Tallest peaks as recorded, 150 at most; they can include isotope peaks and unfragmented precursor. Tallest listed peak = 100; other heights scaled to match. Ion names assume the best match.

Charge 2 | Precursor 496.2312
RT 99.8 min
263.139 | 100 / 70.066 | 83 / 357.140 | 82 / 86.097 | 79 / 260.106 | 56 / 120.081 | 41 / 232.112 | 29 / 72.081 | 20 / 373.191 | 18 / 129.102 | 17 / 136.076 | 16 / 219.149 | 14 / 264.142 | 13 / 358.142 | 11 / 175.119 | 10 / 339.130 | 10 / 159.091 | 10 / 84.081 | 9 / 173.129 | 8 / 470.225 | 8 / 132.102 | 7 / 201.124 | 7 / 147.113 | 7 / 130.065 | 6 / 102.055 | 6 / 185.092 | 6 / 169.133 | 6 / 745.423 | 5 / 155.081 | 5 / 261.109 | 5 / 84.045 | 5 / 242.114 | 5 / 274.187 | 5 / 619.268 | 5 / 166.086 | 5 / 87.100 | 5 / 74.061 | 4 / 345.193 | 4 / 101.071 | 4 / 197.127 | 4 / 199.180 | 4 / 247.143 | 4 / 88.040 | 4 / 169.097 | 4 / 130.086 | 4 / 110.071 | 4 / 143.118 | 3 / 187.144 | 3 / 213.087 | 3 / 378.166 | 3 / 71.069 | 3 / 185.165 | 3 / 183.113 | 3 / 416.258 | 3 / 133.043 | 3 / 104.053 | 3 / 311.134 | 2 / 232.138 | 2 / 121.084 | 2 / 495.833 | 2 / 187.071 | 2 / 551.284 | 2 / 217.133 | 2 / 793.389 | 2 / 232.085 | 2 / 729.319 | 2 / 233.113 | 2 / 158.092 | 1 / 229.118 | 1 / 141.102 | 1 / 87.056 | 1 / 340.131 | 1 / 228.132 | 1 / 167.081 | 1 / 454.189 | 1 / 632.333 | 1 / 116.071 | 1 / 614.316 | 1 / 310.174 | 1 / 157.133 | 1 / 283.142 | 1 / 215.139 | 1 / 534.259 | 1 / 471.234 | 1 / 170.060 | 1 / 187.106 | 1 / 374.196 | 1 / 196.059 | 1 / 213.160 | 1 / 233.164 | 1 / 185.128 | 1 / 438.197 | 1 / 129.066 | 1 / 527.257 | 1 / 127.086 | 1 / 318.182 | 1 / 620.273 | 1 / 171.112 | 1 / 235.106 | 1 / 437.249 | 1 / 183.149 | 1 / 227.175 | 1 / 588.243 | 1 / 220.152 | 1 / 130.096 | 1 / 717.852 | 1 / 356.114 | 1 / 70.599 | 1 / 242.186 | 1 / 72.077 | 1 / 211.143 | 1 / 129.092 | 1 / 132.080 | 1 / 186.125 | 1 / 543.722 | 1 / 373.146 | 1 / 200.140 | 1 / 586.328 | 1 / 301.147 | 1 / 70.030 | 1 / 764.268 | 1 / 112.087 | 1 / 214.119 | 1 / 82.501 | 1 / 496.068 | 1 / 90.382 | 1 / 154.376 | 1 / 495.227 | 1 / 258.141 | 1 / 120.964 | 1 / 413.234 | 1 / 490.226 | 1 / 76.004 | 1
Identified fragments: y1 +F at 166.09 | y2 +P at 263.14 | y3 +D at 378.17 | y6 +PGS at 619.27 | b2 +C[Carbamidomethyl]V at 260.11 | b3 +I at 373.19 | b7 at 729.32 | a1 at 133.04 | a2 at 232.11 | a3 at 345.19 | internal-PG-CO at 127.09 | internal-PG at 155.08 | internal-IP-CO at 183.15 | internal-DP-CO at 185.09 | internal-VI-CO at 185.17 | internal-IP at 211.14 | internal-DP at 213.09 | internal-VI at 213.16 | internal-PGS at 242.11 | internal-PGSD at 357.14 | internal-PGSDP at 454.19 | imm. P at 70.07 | imm. V at 72.08 | imm. L/I at 86.10 | imm. D at 88.04 | imm. F at 120.08 | imm. P M+1 at 71.07 | imm. L/I M+1 at 87.10 | imm. F M+1 at 121.08 | a2 M+1 at 233.11 | b2 M+1 at 261.11 | y2 M+1 at 264.14 | internal-PGSD M+1 at 358.14 | b3 M+1 at 374.20 | y6 M+1 at 620.27
Rank 1: C[Carbamidomethyl]VIPGSDPF (0.98)
Modified residues: carbamidomethylation on C1; Calculated mass: 990.4481 Da; Precursor error: -0.2 ppm; Matched intensity: 69%; Protein match: Phospholipase A2 (PLA2G1B, P04054); Position in protein: 33-41; Protein's organism: Homo sapiens; Measured neutral mass: 990.448 Da; Order not fixed by the main ion series: C1-V2, P4-S6

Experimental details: Proteins were subjected to digestion with trypsin.